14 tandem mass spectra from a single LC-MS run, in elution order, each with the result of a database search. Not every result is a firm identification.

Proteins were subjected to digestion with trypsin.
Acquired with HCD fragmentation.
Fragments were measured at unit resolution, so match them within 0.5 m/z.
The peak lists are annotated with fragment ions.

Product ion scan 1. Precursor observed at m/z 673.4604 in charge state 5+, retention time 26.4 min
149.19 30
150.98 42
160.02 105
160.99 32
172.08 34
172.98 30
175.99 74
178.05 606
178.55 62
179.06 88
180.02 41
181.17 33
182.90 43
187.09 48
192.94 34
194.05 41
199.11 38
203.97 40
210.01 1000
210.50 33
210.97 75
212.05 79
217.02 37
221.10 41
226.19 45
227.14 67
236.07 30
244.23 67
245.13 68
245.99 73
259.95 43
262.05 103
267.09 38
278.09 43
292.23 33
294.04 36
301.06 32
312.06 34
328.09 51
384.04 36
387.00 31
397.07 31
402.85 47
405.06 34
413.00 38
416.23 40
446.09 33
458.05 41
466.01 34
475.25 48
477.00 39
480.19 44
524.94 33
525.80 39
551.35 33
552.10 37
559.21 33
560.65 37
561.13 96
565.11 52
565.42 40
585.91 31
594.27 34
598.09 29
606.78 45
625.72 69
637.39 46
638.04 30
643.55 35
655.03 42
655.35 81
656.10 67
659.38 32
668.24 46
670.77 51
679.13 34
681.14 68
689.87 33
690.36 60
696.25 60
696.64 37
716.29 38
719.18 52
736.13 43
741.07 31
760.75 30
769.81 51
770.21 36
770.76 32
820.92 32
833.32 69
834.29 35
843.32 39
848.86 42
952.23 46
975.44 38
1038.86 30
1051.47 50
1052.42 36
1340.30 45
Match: no reliable match

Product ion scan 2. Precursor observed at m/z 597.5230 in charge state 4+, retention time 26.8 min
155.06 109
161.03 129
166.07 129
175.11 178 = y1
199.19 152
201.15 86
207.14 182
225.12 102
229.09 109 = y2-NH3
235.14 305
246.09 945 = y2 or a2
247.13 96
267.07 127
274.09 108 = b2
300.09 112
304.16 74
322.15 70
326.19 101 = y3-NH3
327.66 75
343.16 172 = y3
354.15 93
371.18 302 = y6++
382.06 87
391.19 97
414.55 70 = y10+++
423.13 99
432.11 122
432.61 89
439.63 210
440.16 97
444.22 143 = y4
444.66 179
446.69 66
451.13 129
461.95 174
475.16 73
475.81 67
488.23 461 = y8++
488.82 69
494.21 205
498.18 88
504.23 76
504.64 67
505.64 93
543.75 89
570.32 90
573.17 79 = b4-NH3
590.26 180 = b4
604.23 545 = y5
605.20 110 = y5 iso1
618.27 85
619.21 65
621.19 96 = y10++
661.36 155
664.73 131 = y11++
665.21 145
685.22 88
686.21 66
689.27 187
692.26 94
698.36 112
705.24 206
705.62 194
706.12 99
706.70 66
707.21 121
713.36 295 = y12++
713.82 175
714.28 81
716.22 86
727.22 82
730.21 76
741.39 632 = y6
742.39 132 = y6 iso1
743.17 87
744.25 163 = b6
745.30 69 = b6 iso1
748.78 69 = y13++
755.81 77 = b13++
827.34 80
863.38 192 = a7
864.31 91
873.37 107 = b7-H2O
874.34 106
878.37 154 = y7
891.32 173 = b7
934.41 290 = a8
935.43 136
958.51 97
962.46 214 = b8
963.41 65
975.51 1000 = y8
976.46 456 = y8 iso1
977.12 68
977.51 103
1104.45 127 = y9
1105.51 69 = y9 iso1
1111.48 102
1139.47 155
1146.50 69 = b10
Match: C(+57.02)IC(+57.02)RPGFAPSHEPHHC(+57.02)TPAR 99%

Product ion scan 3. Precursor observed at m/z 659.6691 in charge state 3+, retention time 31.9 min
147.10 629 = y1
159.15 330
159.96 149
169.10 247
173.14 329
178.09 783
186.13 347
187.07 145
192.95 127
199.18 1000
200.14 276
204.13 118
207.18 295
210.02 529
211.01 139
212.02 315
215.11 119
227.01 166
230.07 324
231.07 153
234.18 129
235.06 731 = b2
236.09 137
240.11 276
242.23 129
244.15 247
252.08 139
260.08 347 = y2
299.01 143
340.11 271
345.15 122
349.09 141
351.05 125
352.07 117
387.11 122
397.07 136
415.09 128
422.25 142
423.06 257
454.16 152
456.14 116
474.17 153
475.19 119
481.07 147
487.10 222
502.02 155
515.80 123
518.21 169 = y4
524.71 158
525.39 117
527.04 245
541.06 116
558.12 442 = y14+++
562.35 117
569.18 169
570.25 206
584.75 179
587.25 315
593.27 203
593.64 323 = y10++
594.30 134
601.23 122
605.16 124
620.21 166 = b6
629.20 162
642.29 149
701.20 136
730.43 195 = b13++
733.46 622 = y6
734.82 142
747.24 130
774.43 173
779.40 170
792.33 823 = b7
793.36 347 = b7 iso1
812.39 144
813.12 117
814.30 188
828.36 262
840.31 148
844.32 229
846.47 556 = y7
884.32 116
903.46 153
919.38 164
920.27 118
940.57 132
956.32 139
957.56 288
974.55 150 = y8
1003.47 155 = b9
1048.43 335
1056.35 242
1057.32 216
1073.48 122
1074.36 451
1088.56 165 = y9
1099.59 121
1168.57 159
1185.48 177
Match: YAAKEGD(+57.02)PNQLSKEELK 25%; else YAAKE(+57.02)GDPNQLSKEELK 20%; else YAAK(+57.02)EGDPNQLSKEELK 15%; else (+57.02)-YAAKEGDPNQLSKEELK 15%; else something else 25%
These differ only in where the modification sits.

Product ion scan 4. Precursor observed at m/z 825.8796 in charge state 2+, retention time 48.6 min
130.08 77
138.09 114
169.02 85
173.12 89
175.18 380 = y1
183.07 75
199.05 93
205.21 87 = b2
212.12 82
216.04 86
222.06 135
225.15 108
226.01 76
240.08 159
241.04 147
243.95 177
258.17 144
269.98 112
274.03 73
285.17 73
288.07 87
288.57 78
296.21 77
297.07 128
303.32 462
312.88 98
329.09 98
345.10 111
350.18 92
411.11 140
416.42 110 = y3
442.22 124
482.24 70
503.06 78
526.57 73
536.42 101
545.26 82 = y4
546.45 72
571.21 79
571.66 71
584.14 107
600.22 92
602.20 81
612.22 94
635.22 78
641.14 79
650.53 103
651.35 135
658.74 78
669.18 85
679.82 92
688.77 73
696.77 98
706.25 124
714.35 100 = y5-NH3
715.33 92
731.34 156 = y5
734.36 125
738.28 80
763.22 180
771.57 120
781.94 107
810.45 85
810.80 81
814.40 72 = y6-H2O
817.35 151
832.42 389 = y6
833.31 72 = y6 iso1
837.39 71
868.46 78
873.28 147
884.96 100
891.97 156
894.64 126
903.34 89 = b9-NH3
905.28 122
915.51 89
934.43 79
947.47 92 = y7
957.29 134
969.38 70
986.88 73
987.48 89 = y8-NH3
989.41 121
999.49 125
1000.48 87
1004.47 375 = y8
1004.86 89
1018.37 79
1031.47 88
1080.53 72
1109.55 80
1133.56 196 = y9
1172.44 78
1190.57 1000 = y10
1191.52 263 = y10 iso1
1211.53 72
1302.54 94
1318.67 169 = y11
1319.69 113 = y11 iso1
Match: FGQQGEGDTWEQLR 99%

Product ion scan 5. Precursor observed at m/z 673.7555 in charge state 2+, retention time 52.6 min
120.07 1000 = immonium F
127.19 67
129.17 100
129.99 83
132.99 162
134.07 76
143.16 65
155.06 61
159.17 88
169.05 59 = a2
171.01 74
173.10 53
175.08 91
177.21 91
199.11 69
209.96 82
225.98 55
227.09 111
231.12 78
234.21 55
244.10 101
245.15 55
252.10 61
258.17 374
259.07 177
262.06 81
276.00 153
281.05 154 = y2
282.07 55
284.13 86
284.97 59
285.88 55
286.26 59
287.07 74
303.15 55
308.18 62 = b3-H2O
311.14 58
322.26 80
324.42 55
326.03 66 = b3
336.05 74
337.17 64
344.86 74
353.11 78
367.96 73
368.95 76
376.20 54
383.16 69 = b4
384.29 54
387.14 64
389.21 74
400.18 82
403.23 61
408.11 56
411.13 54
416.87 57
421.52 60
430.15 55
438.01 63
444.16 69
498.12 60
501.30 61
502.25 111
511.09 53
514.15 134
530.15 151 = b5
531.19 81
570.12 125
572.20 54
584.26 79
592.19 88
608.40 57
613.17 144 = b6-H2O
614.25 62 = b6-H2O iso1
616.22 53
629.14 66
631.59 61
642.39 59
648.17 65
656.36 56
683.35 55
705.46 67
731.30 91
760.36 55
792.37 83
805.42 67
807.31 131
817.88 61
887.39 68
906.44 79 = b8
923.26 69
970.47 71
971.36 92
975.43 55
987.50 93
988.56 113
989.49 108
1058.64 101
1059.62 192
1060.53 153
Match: VPEGFTC(+57.02)DC(+57.02)FD 85%; else something else 15%

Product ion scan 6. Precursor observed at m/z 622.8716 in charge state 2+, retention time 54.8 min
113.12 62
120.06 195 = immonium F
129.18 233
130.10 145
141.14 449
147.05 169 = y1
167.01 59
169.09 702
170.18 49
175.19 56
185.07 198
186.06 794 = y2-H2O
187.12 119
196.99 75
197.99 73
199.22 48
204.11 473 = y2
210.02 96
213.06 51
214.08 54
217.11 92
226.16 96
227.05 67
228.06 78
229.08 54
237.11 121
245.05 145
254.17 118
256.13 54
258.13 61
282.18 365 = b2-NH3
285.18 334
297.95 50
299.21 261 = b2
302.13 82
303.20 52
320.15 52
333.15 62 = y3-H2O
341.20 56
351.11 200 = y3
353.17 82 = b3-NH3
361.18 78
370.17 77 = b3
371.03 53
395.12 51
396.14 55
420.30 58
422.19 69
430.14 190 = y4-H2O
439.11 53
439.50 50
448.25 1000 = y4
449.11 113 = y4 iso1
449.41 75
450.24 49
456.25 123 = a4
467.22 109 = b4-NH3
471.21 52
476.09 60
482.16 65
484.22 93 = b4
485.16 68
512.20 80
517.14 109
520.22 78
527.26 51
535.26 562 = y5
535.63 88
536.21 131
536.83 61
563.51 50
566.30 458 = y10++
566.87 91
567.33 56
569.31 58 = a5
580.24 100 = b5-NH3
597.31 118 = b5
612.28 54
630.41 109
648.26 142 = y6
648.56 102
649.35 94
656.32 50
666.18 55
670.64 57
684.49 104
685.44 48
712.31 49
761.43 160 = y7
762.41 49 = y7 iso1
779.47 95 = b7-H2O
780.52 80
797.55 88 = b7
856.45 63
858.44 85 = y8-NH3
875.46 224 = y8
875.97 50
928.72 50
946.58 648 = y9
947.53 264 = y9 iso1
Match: IK(+57.02)ANLLSPFGK 75%; else (+57.02)-IKANLLSPFGK 15%
These differ only in where the modification sits.

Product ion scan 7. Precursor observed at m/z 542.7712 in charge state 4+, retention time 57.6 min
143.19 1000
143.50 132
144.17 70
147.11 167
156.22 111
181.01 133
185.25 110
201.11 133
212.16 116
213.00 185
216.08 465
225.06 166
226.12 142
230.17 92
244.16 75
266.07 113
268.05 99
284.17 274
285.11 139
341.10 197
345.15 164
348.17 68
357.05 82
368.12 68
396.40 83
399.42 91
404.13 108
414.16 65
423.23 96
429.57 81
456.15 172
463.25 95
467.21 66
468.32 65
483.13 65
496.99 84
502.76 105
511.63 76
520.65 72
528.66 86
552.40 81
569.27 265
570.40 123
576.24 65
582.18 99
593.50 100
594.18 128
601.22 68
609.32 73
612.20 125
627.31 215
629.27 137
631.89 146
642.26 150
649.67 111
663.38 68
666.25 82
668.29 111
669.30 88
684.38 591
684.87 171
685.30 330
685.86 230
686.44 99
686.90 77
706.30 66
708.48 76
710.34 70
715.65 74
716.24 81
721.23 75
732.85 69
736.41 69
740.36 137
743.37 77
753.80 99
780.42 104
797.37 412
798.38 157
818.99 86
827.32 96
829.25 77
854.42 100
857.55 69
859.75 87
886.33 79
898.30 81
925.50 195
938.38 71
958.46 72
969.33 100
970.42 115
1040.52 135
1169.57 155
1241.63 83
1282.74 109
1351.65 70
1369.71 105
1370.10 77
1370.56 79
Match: no reliable match

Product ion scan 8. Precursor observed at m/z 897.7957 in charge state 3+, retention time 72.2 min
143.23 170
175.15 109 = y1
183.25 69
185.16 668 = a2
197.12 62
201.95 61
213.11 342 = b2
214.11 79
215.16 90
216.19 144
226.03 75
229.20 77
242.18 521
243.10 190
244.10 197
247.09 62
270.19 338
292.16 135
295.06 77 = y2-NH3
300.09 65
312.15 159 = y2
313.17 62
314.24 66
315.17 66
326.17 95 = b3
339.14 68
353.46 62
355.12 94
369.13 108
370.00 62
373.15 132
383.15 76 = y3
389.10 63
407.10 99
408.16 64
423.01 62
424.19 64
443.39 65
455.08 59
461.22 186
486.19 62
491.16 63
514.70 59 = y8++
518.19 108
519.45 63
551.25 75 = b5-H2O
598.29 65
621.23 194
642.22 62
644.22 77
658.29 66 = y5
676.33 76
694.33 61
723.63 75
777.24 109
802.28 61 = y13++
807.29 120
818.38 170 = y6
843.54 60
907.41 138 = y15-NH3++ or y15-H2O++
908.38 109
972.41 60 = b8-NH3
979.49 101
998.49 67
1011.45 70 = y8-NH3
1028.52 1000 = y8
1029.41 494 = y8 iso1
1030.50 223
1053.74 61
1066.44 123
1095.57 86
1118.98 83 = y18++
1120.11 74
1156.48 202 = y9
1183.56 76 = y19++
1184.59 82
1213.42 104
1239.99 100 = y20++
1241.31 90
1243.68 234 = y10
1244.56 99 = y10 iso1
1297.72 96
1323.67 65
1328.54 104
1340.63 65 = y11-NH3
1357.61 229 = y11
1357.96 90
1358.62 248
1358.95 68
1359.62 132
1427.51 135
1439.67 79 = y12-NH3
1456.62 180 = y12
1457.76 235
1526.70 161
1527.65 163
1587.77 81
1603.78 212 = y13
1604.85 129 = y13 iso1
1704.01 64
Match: LVLENEYQVFVNSKPIC(+57.02)QFAHR 99%

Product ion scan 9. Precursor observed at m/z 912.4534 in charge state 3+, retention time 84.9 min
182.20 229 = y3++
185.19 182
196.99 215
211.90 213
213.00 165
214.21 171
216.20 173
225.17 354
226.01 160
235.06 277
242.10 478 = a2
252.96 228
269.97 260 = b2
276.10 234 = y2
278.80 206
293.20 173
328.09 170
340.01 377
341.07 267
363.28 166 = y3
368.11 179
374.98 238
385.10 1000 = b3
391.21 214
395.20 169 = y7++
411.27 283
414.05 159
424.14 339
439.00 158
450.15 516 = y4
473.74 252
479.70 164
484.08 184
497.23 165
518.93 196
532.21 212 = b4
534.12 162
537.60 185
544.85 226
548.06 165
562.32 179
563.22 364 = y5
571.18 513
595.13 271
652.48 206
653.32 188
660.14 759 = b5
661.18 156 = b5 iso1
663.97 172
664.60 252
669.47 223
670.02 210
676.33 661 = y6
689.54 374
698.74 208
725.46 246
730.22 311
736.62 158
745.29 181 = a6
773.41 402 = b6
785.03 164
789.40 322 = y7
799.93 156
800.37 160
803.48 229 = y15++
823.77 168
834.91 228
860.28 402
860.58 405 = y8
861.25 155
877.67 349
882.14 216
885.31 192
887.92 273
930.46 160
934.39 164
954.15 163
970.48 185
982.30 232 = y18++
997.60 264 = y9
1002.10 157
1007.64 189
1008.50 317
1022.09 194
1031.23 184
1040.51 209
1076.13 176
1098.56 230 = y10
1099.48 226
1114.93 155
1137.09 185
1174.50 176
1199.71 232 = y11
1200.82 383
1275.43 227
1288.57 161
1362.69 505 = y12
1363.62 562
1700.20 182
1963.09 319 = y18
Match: (+57.02)-DPDFQILEDGSVYTTHAILLSSEK 55%; else D(+57.02)PDFQILEDGSVYTTHAILLSSEK 10%; else DPD(+57.02)FQILEDGSVYTTHAILLSSEK 10%; else something else 25%
These differ only in where the modification sits.

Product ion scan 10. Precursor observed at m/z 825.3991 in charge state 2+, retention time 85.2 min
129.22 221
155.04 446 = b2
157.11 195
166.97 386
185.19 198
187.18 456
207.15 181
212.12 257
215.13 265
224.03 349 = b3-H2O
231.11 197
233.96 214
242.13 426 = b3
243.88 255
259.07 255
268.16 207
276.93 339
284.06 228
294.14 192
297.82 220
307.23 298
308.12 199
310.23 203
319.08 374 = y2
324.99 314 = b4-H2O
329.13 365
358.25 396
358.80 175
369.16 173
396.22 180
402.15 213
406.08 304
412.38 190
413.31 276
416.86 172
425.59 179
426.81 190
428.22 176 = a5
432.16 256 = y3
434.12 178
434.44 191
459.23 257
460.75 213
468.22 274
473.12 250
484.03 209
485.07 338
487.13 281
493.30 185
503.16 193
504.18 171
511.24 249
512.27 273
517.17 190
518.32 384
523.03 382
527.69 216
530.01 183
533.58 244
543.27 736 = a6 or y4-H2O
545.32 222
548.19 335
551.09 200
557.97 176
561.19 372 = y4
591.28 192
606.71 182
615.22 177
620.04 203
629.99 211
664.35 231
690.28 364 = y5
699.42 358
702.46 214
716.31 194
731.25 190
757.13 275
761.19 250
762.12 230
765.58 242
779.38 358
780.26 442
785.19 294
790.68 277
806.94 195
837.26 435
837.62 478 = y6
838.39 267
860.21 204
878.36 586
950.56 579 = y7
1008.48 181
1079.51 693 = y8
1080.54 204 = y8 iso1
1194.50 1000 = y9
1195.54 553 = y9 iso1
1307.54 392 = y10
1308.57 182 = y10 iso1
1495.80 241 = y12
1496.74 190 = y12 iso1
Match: GPSTLDELFEELD(+57.02)K 70%; else something else 30%

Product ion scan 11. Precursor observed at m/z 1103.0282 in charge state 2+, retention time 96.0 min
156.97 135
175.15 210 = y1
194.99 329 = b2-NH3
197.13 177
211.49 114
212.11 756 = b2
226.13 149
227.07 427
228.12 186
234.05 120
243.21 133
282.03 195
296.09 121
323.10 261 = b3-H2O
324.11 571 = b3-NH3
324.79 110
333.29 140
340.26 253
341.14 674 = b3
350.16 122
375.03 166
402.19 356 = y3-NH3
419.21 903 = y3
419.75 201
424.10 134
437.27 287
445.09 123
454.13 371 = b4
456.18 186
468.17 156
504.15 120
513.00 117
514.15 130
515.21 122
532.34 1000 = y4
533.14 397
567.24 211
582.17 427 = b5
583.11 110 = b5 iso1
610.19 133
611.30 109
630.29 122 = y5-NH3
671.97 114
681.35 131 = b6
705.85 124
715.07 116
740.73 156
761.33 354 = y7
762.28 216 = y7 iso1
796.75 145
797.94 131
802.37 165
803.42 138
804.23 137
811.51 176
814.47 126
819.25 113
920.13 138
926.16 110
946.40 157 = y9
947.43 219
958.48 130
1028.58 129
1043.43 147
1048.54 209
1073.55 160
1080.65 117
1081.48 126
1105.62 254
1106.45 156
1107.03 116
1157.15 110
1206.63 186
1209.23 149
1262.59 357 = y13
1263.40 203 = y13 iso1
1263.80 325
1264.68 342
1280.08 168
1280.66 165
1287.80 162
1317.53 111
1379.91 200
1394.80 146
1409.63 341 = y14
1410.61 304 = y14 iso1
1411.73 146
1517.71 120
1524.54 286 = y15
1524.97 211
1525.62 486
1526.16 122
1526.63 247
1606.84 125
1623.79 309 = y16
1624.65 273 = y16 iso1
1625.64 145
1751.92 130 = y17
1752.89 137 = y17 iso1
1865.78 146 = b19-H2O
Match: NPELQVDFGTGTGQGGDIPFR 85%; else NPELQVDFGTGTGQGGN(+0.98)IPFR 5%

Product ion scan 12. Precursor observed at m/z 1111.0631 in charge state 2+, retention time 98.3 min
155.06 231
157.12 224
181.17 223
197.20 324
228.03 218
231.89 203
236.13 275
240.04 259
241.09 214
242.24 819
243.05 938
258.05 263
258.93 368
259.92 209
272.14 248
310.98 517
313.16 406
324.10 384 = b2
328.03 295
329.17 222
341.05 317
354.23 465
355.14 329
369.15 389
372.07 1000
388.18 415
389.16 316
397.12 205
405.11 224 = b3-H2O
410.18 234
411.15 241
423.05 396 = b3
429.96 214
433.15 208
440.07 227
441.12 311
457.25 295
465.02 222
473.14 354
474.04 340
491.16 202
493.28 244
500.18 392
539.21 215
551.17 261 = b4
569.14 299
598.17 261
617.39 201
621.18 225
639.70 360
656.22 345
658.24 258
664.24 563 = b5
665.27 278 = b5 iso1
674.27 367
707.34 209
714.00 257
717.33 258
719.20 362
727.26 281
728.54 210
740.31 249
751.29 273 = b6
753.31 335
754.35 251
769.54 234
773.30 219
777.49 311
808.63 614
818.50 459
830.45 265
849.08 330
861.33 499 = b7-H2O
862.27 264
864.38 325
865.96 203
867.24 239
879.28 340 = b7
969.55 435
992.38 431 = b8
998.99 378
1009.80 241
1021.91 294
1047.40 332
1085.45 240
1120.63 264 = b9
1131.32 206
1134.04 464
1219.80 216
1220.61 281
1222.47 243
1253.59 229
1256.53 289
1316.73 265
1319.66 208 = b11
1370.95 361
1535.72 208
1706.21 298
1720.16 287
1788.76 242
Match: YC(+57.02)VQLSQIQAQISALEEQL 99%

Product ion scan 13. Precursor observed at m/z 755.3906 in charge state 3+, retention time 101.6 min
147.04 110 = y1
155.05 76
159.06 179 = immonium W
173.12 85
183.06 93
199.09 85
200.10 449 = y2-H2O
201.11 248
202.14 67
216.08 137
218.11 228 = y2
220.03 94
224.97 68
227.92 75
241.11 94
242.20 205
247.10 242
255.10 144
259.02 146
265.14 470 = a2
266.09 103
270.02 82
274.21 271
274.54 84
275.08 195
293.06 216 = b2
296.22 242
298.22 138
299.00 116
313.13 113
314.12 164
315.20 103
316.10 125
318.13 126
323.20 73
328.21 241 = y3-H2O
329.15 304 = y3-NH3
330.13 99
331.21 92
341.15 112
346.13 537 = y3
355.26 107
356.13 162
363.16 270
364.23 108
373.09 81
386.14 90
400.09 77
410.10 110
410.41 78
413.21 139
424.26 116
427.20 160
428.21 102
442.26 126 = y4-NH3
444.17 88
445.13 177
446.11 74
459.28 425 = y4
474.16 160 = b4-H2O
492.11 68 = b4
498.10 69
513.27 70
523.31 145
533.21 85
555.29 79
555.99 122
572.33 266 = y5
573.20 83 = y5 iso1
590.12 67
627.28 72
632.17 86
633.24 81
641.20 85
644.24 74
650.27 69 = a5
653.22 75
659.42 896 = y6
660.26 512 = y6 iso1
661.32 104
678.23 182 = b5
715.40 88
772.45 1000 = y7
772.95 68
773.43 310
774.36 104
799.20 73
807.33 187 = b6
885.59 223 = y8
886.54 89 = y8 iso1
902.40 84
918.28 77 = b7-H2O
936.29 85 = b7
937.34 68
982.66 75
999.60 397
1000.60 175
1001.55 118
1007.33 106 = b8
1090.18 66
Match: EYAQWEEATRN(+0.98)LLSLLQAK 90%

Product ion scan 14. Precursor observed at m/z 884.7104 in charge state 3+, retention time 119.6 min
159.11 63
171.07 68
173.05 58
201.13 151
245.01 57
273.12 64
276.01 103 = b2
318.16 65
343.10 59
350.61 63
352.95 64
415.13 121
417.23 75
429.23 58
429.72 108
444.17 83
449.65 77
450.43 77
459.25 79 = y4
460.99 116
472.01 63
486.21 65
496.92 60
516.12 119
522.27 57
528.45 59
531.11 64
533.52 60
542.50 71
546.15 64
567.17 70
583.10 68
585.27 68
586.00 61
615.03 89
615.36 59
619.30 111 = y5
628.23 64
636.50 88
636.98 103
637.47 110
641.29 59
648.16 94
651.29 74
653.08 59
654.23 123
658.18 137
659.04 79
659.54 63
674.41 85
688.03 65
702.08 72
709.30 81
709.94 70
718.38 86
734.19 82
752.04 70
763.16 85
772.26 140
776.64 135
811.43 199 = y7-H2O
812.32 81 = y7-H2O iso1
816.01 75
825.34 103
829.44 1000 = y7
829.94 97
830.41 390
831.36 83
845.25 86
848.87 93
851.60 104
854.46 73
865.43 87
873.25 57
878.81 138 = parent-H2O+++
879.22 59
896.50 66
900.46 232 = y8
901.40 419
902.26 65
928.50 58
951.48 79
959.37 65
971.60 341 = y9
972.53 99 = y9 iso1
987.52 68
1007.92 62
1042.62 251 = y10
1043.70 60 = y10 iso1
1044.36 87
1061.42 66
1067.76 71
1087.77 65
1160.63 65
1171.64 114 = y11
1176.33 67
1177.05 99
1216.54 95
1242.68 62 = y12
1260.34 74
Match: (+57.02)-MSC(+57.02)VDINEC(+57.02)DEAEAAAPLC(+57.02)VNAR 10%; else MSC(+57.02)VDINEC(+57.02)D(+57.02)EAEAAAPLC(+57.02)VNAR 5%; else MSC(+57.02)VD(+57.02)INEC(+57.02)DEAEAAAPLC(+57.02)VNAR 5%; else something else 80%
These differ only in where the modification sits.